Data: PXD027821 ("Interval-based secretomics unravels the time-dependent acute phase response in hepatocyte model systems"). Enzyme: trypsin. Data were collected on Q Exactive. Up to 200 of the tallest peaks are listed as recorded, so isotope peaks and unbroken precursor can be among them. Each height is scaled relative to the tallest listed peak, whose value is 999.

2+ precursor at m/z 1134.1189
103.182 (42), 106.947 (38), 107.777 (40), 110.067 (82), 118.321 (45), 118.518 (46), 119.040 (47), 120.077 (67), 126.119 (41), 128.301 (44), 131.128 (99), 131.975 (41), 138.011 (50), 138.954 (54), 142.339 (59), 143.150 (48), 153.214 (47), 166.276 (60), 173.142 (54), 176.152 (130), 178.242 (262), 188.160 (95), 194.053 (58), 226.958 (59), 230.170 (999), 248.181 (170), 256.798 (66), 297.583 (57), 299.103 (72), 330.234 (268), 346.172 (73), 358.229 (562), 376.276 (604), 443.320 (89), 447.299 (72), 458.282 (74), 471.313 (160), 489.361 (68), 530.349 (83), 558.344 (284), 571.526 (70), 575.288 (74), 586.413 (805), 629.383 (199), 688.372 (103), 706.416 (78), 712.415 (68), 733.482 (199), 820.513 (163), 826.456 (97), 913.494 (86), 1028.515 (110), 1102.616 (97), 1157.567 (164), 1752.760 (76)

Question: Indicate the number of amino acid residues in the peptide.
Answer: It has 16 residues.

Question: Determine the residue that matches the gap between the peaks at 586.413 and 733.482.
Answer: The spacing comes out at 147.069. That corresponds to phenylalanine (F), residue mass 147.068.

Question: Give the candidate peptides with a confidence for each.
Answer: (+229.16)-QLSAM(+15.99)NSDELISFPLK(+229.16)
Posterior probability: 0.99

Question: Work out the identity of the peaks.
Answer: 126.119 (reporter ion), 230.170 (cleaved tag), 330.234 (a1), 358.229 (b1), 376.276 (y1), 443.320 (a2), 471.313 (b2), 489.361 (y2), 530.349 (a3), 558.344 (b3), 586.413 (y3), 629.383 (b4), 712.415 (b5-CH4SO), 733.482 (y4), 820.513 (y5), 913.494 (b7-CH4SO), 1028.515 (b8-CH4SO), 1157.567 (b9-CH4SO)

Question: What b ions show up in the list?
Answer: b1, b2, b3 and b4.

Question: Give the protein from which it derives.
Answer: ATPase MORC2 (MORC2, Q9Y6X9), residues 933 to 948.

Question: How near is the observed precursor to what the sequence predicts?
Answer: Calculated m/z 1134.1215 implies an error of -2.3 ppm.

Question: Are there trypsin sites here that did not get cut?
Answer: Zero missed sites.